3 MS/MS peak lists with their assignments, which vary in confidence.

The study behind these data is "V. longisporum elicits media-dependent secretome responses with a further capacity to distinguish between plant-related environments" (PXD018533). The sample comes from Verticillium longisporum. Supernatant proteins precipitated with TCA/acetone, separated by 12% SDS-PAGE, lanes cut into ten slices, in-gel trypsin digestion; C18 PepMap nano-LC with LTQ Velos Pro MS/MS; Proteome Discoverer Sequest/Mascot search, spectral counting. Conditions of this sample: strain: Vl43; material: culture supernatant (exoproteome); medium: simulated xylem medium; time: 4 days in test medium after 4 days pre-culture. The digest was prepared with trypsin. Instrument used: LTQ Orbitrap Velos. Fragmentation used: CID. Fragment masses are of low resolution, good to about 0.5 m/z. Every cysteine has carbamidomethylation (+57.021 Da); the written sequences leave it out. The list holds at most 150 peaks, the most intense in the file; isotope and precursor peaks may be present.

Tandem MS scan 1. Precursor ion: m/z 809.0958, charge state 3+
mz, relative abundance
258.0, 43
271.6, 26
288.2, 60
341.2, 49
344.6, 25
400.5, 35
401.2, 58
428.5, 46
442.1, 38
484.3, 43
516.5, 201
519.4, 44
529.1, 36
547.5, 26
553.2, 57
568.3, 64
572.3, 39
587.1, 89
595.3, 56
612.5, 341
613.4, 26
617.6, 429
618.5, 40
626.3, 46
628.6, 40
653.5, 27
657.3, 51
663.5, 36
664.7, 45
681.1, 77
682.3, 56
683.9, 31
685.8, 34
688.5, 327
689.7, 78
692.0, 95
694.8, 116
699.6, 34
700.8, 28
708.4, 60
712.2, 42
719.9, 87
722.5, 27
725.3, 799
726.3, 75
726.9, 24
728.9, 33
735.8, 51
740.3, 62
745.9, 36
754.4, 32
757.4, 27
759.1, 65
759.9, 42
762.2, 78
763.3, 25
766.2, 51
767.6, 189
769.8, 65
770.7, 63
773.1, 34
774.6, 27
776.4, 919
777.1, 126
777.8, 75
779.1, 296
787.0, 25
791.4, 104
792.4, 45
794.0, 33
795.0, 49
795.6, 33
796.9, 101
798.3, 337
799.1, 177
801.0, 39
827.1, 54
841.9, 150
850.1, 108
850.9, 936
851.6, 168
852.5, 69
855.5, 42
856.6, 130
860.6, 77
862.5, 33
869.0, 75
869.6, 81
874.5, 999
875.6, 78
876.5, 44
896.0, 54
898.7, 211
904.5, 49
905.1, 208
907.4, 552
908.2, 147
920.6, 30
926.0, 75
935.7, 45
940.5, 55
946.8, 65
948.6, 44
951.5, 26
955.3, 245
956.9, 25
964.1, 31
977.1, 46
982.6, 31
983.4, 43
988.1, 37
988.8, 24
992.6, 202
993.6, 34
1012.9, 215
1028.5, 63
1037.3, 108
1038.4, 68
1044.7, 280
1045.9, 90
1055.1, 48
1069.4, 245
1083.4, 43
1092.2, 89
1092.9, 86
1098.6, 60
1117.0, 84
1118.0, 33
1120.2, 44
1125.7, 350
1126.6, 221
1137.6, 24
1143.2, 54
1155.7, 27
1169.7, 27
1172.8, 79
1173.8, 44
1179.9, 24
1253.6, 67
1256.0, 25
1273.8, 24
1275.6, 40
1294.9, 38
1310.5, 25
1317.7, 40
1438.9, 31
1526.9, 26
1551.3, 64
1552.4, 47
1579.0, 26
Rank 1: IQEAGLISGPAN[Deamidated]TQGIWATDLLR
Estimated probability: 0.65
Runners-up: IQEAGLISGPANTQ[Deamidated]GIWATDLLR (confidence 0.30)
Labelled peaks for the leading candidate: 288.2 y2 | 516.5 y4 | 617.6 y5 | 688.5 y6 | 874.5 y7 | 1044.7 y9 | 1172.8 y10 | 587.1 y10++ | 1273.8 y11 | 694.8 y12++ | 779.1 y14++ | 850.9 y16++ | 907.4 y17++ | 992.6 y19++ | 1092.9 y21++ | 612.5 b6 | 725.3 b7 | 1438.9 b15 | 719.9 b15++ | 776.4 b16++ | 905.1 b18++ | 1012.9 b20++ | 856.6 y7-H2O | 898.7 y17-H2O++ | 767.6 b16-H2O++ | 869.6 b9 or b17++ | 613.4 b6 isotope | 618.5 y5 isotope | 689.7 y6 isotope | 726.3 b7 isotope | 875.6 y7 isotope | 1045.9 y9 isotope | 1173.8 y10 isotope

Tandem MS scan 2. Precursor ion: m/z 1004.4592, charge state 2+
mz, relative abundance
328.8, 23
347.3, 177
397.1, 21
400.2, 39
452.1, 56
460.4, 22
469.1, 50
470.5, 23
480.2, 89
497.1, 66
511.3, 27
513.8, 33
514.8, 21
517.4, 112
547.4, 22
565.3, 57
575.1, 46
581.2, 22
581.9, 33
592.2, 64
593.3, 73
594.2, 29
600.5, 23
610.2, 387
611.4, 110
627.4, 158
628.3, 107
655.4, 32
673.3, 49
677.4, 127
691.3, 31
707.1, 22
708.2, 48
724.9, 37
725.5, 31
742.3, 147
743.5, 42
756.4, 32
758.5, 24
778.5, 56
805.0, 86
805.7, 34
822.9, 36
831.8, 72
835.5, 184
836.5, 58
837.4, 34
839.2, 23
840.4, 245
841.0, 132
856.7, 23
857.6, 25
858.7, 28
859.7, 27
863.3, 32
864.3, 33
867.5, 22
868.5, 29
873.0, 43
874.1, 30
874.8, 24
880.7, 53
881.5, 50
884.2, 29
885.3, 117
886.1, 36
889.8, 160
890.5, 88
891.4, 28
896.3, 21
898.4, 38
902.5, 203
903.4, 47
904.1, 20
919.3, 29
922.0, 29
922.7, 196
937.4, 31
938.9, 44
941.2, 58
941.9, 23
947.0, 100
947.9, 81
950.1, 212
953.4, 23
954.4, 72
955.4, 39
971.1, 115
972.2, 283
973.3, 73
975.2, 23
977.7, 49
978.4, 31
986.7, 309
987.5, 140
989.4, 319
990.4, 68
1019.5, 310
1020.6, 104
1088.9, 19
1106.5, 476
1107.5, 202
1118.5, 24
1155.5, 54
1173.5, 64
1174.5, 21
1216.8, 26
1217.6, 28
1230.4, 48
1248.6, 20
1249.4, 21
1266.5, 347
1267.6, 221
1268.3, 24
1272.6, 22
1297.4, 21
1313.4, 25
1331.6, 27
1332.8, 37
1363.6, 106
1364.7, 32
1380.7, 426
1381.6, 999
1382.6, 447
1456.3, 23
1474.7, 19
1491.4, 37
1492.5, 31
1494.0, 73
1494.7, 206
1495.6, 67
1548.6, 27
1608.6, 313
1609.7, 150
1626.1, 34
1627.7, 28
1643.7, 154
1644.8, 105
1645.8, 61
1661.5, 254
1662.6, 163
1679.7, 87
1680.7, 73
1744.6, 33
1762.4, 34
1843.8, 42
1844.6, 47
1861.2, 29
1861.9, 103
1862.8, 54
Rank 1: N[Deamidated]NVANIN[Deamidated]CSPSGTCGITVK
Estimated probability: 0.60
Runners-up: NN[Deamidated]VANIN[Deamidated]CSPSGTCGITVK (confidence 0.20); N[Deamidated]NVAN[Deamidated]INCSPSGTCGITVK (confidence 0.15)
Labelled peaks for the leading candidate: 347.3 y3 | 460.4 y4 | 517.4 y5 | 677.4 y6 | 778.5 y7 | 835.5 y8 | 922.7 y9 | 1019.5 y10 | 1106.5 y11 | 1266.5 y12 | 1381.6 y13 | 1494.7 y14 | 1608.6 y15 | 805.0 y15++ | 1679.7 y16 | 840.4 y16++ | 947.0 y18++ | 400.2 b4 | 627.4 b6 | 742.3 b7 | 902.5 b8 | 989.4 b9 | 1173.5 b11 | 1230.4 b12 | 1331.6 b13 | 1548.6 b15 | 1661.5 b16 | 1861.9 b18 | 1248.6 y12-H2O | 1363.6 y13-H2O | 497.1 b5-NH3 | 610.2 b6-NH3 | 885.3 b8-NH3 | 1155.5 b11-H2O | 1474.7 b14-NH3 | 1643.7 b16-H2O | 1843.8 b18-H2O | 611.4 b6-NH3 isotope | 743.5 b7 isotope | 836.5 y8 isotope | 886.1 b8-NH3 isotope | 903.4 b8 isotope | 990.4 b9 isotope | 1020.6 y10 isotope | 1107.5 y11 isotope | 1174.5 b11 isotope | 1267.6 y12 isotope | 1382.6 y13 isotope | 1495.6 y14 isotope | 1609.7 y15 isotope | 1644.8 b16-H2O isotope | 1662.6 b16 isotope | 1680.7 y16 isotope | 1862.8 b18 isotope

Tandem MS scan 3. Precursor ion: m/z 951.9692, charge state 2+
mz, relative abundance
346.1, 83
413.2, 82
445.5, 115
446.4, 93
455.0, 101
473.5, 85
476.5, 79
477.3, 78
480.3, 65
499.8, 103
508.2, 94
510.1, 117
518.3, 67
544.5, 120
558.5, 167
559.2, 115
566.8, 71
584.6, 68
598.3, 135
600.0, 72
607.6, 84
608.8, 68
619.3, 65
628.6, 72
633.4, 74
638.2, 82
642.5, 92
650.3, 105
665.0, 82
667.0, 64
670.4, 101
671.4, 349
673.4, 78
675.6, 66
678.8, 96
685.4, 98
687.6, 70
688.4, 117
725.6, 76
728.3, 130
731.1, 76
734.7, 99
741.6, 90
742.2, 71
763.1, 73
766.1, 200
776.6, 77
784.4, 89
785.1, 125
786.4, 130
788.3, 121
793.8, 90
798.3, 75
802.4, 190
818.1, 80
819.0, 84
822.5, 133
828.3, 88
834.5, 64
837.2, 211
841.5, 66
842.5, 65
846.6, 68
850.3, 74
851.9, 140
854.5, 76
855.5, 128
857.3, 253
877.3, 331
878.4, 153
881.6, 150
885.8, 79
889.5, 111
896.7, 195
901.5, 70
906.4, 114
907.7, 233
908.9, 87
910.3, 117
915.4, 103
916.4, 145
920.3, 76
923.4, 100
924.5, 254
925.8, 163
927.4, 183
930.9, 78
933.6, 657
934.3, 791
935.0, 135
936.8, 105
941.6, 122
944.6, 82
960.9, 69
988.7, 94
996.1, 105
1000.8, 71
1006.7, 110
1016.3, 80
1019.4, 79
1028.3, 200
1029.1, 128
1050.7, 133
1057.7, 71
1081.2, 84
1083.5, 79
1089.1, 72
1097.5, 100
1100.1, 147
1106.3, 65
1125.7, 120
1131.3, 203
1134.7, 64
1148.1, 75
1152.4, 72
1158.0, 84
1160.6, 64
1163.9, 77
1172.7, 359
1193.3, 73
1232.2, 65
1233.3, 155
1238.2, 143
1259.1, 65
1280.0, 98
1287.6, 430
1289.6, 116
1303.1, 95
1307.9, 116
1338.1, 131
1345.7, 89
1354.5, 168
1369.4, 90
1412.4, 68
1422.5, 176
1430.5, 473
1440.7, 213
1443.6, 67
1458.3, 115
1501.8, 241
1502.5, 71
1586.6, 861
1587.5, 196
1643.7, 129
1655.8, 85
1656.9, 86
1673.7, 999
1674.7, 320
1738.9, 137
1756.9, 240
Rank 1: ASENAE[Methyl]DDISADLLNAIK
Estimated probability: 0.90
Molecular formula: C79H131N21O33; Mass error: +1.1 ppm; Bonds covered: 13 of 17
Labelled peaks: 558.5 y5 | 671.4 y6 | 786.4 y7 | 857.3 y8 | 944.6 y9 | 1057.7 y10 | 1172.7 y11 | 1287.6 y12 | 1430.5 y13 | 1501.8 y14 | 916.4 y17++ | 731.1 b7 | 1345.7 b13 | 1643.7 b16 | 1756.9 b17 | 455.0 b5-H2O | 598.3 b6-H2O | 828.3 b8-H2O | 1440.7 b14-H2O